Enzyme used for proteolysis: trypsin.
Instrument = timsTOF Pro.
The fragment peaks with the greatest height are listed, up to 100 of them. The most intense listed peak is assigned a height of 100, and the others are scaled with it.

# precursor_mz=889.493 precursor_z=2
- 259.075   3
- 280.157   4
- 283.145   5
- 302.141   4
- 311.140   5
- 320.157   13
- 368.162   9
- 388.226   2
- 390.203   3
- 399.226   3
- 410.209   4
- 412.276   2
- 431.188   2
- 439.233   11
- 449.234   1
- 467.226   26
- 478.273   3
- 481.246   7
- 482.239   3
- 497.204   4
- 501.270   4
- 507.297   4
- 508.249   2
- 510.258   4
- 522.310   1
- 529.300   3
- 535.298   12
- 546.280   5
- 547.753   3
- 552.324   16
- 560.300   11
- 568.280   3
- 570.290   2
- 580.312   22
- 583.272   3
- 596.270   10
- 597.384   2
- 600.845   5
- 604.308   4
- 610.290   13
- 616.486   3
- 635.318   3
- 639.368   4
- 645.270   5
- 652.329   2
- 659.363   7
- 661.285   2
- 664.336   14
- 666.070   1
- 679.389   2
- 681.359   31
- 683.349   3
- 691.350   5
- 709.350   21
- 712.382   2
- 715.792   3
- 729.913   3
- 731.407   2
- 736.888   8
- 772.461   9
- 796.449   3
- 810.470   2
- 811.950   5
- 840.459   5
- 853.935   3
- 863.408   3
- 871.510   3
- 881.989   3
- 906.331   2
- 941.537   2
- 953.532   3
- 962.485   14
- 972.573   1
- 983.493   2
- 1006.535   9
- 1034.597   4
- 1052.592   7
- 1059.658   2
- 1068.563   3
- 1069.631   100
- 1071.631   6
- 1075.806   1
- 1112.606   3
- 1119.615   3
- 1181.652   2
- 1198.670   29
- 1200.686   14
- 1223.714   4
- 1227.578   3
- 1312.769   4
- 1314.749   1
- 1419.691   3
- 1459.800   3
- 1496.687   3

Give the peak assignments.
y10 1069.631
a6 681.359
y11 1198.670
b4 467.226
b5 580.312
b6 709.350
b11-H2O 1200.686
b3 320.157
y5 560.300
a4 439.233
y7 772.461
int. GYF 368.162
b9 1006.535
int. GYFI 481.246
y10-NH3 1052.592
y6 659.363
int. YF 311.140
b6-H2O 691.350
int. YF-CO 283.145
y13²⁺ 729.913
y9-NH3²⁺ 478.273
b10 1119.615
int. FIE 390.203
y8 871.510
y11-NH3 1181.652
y9 972.573

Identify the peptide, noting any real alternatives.
VGYFIEPTVIVTTNPK, very high, 99%

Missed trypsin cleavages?
None present.

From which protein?
L-glutamate gamma-semialdehyde dehydrogenase (BKM63_09760, A0A1J7CK39), residues 403 to 418; the same sequence is also encoded elsewhere (other genes: 1).